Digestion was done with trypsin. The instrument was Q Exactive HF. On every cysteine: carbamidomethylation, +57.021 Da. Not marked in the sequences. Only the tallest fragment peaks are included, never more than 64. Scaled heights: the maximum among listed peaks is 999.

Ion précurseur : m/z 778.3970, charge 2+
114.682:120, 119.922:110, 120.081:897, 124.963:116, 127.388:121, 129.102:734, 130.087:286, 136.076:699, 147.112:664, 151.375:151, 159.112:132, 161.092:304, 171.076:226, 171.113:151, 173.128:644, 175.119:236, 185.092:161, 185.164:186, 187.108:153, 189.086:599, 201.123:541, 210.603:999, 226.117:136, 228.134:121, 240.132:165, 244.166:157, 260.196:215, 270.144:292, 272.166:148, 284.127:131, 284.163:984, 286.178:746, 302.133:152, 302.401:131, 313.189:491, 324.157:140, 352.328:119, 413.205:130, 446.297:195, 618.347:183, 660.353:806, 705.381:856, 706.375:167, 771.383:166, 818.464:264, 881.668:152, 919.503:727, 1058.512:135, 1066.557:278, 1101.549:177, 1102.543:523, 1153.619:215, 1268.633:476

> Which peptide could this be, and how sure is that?
TSVDSFTISGDSVLK
Probability: 99%

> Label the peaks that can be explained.
- y1, 147.112
- y2, 260.196
- y4, 446.297
- y6, 618.347
- y7, 705.381
- y8, 818.464
- y9, 919.503
- y10, 1066.557
- y11, 1153.619
- y12, 1268.633
- b2, 189.086
- y1-H2O, 129.102
- y1-NH3, 130.087
- b2-H2O, 171.076
- b3-H2O, 270.144
- a2, 161.092
- int. SVD, 302.133
- imm F, 120.081